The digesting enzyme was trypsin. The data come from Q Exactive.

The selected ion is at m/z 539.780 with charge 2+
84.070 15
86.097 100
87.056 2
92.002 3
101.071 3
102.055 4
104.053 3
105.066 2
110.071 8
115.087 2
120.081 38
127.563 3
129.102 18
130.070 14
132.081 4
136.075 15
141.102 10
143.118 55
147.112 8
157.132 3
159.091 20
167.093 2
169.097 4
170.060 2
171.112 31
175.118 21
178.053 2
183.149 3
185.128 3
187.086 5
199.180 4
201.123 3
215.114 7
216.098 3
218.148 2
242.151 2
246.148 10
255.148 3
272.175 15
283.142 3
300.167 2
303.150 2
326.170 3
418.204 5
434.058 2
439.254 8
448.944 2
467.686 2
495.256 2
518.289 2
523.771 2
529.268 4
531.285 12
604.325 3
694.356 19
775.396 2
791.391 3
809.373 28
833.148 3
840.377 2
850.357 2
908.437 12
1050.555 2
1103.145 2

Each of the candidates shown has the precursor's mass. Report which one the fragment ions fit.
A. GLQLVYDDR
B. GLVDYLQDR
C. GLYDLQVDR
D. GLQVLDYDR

Select B (GLVDYLQDR). The b and y ions that match come to 3 for A, 7 for B, 3 for C and 3 for D.

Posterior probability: 99%
Labelled peaks: imm L/I 86.097, imm Q 101.071, imm Y 136.075, a2 143.118, b2 171.112, y1 175.118, int LQ 242.151, y3 418.204, y4 531.285, y5 694.356, y6 809.373, y7 908.437